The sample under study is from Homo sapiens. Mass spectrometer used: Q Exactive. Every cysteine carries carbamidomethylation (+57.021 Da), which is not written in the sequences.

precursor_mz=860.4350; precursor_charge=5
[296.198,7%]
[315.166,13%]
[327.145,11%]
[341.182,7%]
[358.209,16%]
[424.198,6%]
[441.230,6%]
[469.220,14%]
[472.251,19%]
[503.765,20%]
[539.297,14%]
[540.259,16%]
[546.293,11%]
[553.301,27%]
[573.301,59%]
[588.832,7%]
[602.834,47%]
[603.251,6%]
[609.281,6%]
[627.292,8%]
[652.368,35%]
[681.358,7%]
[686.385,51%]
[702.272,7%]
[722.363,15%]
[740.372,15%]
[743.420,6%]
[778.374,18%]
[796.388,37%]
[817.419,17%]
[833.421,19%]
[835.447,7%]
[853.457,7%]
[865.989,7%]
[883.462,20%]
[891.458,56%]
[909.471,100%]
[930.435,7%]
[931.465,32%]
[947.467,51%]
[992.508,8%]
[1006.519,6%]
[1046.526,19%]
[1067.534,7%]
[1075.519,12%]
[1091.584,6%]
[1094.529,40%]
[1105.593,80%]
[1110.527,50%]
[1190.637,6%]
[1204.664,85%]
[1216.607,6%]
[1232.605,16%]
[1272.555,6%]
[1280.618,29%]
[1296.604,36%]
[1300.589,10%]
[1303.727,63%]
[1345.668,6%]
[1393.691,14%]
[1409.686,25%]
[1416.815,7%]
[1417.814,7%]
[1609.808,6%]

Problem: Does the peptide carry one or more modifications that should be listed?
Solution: The answer is yes: oxidation on M31.

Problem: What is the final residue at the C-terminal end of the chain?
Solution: Lysine, symbol K.

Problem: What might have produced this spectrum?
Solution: IDLETHSLPVVVISNICQMPNAWASILWYNM(+15.99)LTNNPK
How sure: near certain, 98%

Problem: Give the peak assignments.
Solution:
358.209 → y3 +NPK
472.251 → y4 +N
573.301 → y5 +T
686.385 → y6 +L
833.421 → y7 +M(+15.99)
947.467 → y8 +N
1110.527 → y9 +Y
1296.604 → y10 +W
1409.686 → y11 +L
1609.808 → y13 +SI
796.388 → b7
909.471 → b8 +L
1006.519 → b9 +P
503.765 → b9(2+)
1105.593 → b10 +V
553.301 → b10(2+)
1204.664 → b11 +V
602.834 → b11(2+)
1303.727 → b12 +V
652.368 → b12(2+)
1416.815 → b13 +I
865.989 → b16(2+) +SNI
341.182 → y3-NH3
883.462 → y8-CH4SO
930.435 → y8-NH3
1046.526 → y9-CH4SO
1232.605 → y10-CH4SO
778.374 → b7-H2O
891.458 → b8-H2O
743.420 → b14-H2O(2+)
296.198 → int PVV
315.166 → int ISN
469.220 → int PNAW
540.259 → int PNAWA
627.292 → int PNAWAS
1417.814 → b13 iso1

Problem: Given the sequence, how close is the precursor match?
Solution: Theoretical m/z = 860.4348, thus error = +0.3 ppm.

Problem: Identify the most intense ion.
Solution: The ion b8 gives the peak at m/z 909.471; it corresponds to the first 8 residues (IDLETHSL), charge 1+.

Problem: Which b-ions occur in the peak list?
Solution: b7, b8, b9, b10, b11, b12, b13 and b16.